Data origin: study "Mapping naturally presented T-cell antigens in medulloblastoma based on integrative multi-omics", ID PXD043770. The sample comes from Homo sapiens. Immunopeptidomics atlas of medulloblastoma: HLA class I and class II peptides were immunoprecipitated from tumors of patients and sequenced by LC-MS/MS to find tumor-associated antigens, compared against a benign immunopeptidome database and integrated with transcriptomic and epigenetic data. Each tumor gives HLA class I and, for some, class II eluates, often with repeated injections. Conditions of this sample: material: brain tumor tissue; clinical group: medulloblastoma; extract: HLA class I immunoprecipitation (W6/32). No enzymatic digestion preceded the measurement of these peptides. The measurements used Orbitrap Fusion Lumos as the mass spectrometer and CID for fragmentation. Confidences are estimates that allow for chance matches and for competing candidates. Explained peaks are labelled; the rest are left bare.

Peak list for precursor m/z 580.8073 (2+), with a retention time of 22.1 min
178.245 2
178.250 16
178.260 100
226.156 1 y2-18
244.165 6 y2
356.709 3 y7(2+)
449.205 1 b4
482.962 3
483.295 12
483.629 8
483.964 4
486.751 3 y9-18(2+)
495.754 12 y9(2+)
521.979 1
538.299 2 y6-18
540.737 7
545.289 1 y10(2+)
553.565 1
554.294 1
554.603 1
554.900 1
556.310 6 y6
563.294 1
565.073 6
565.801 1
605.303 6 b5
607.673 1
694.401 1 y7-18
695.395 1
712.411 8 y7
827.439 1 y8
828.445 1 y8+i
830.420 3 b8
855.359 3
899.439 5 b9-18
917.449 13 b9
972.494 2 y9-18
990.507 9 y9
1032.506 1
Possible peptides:
#1 AVYDRPGASPK: 0.99
Mods: none
Calculated mass: 1159.5986 Da
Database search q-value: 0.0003
Stretches of unproven order: P6-A8, P10-K11